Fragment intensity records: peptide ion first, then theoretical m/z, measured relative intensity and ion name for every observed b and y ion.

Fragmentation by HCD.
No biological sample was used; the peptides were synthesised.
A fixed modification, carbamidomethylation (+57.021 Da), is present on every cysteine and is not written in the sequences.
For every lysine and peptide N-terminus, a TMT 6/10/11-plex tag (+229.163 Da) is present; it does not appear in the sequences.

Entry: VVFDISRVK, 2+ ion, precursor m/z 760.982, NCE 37
376.276|100 "y1+"
329.239|67 "b1+"
690.402|46 "b4+"
831.561|46 "y5+"
1192.725|29 "y8+"
428.307|21 "b2+"
1093.657|21 "y7+"
416.284|17 "y5++"
946.588|12 "y6+"
475.344|8 "y2+"
523.813|8 "b7++"
575.375|8 "b3+"
718.477|8 "y4+"
803.486|8 "b5+"
1046.620|4 "b7+"

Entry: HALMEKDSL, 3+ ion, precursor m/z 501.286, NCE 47
367.229|100 "b1+"
438.266|100 "b2+"
551.350|29 "b3+"
184.118|14 "b1++"
132.102|7 "y1+"
219.637|7 "b2++"
691.419|5 "y4+"
110.071|4 "imm. H"
219.134|4 "y2+"
820.461|4 "y5+"
276.179|3 "b3++"
682.391|3 "b4+"
811.433|2 "b5+"
951.502|2 "y6+"

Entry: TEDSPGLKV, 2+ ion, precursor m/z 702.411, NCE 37
575.287|100 "b3+"
829.534|52 "y6+"
742.502|41 "y5+"
643.871|28 "b8++"
662.319|28 "b4+"
475.344|22 "y2+"
460.260|19 "b2+"
331.218|13 "b1+"
929.478|11 "b7+"
944.561|9 "y7+"
588.428|8 "y3+"
816.394|8 "b6+"
645.450|7 "y4+"
1073.604|6 "y8+"